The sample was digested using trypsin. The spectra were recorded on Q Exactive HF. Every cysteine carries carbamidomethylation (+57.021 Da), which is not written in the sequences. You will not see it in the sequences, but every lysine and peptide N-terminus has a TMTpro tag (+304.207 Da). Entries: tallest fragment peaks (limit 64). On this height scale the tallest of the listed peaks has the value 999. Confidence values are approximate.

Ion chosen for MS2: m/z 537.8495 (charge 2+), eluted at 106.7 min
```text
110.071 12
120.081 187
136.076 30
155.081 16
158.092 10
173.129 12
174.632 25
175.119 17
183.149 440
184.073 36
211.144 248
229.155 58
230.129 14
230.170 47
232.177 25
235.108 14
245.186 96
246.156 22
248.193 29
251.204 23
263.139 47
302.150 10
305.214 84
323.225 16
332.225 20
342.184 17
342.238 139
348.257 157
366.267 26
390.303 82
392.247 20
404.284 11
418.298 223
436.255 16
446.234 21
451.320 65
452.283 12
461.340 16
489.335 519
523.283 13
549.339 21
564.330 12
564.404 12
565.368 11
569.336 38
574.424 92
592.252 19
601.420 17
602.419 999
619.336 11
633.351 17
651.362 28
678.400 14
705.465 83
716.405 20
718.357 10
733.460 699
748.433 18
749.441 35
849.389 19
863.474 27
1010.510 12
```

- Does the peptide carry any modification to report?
  No, none.

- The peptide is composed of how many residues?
  7 residues.

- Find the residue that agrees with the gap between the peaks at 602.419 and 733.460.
  The step is 131.041; methionine (M) has residue mass 131.040 and matches it.

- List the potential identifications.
  IALMPLL
P(correct): 85%
Could also be: none

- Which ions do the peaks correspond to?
  602.419 b_3, 733.460 b_4, 489.335 b_2, 183.149 PL-CO internal, 211.144 PL internal, 418.298 b_1, 342.238 y_3, 245.186 y_2, 574.424 a_3, 305.214 tag ion, 705.465 a_4, 390.303 a_1, 342.184 LMP internal, 461.340 a_2

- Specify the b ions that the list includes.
  b1, b2, b3 and b4.

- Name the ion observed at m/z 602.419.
  The ion b_3 accounts for m/z 602.419: the first 3 residues (IAL), charge 1+.

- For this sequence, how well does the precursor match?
  From the calculated m/z, 537.8494, an error of +0.1 ppm follows.